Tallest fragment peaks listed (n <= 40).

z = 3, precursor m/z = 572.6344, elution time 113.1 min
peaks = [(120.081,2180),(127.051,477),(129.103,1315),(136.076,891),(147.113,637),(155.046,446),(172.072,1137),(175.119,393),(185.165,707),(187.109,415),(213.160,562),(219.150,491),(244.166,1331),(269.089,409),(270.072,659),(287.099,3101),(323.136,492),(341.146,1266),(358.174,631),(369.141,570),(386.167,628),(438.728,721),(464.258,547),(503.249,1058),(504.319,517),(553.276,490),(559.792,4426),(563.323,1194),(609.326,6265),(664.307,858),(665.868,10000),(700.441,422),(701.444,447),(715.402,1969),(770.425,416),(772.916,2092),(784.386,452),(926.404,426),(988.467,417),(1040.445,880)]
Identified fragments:
y11^2	665.87
y10^2	609.33
y9^2	559.79
b3	287.10
y13^2	772.92
y12^2	715.40
b2	172.07
y8^2	503.25
y7^2	438.73
int. VL-CO	185.17
b3-NH3	270.07
a4	358.17
b4	386.17
b4-NH3	369.14
int. VL	213.16
b2-NH3	155.05
y8-NH3	988.47
b3-H2O	269.09
y1	175.12
Best candidate: GNDVLVIEC(cam)NLRASR (high)
Calculated mass: 1714.8785 Da
Precursor error: +1.7 ppm
Explained intensity: 69%
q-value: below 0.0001
Taxon: Mus musculus
Neutral mass: 1714.881 Da
Order not shown by the fragments: G1-N2, C9-S14

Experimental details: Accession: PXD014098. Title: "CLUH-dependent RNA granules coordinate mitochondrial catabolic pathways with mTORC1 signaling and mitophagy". Species: Mus musculus. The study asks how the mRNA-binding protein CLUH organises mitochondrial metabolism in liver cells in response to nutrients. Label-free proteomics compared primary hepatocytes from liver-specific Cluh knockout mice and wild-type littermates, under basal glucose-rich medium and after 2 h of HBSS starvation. Experimental condition: material: primary hepatocytes; genotype: liver-specific Cluh knockout. Digested with trypsin. The peptide ions were fragmented by HCD; the mass spectrometer was Q Exactive.